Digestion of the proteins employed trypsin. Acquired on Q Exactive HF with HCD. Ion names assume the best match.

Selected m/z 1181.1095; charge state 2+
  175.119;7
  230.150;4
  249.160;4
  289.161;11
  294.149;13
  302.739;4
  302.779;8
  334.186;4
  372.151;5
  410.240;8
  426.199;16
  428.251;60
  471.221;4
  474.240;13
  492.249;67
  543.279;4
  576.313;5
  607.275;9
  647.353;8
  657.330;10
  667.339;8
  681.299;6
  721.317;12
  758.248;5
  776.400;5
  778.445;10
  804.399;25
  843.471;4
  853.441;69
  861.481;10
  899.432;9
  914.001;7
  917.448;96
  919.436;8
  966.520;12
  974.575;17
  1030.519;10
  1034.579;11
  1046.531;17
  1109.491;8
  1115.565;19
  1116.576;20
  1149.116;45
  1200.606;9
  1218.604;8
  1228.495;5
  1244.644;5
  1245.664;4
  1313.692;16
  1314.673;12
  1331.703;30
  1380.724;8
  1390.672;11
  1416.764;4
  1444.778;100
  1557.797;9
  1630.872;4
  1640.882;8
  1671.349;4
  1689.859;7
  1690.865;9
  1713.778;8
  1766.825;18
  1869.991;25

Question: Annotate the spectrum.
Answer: 230.15 = y2-CH4SO, 294.15 = y2, 334.19 = int. PVH, 372.15 = int. NEGA, 426.20 = int. PVND, 428.25 = y4-CH4SO, 471.22 = b5, 474.24 = y4-H2O, 492.25 = y4, 543.28 = y5-CH4SO, 576.31 = int. PVHLE, 607.28 = y5, 647.35 = int. PVHLEA, 667.34 = b7, 721.32 = y6, 776.40 = a8, 804.40 = b8, 853.44 = y8-CH4SO, 899.43 = y8-H2O, 917.45 = y8, 966.52 = y9-CH4SO, 1030.52 = y9, 1046.53 = b10, 1149.12 = precursor-CH4SO 2+, 1200.61 = b12-H2O, 1218.60 = b12, 1244.64 = y11, 1313.69 = b13-H2O, 1314.67 = b13-NH3, 1331.70 = b13, 1444.78 = b14, 1557.80 = y14, 1630.87 = y15-CH4SO, 1640.88 = b16, 1869.99 = b18

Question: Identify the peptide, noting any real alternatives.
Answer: VNEGAPVHLEATLIPVNDPTM[+15.9949]K, very strong

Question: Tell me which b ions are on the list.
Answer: b5, b7, b8, b10, b12, b13, b14, b16 and b18.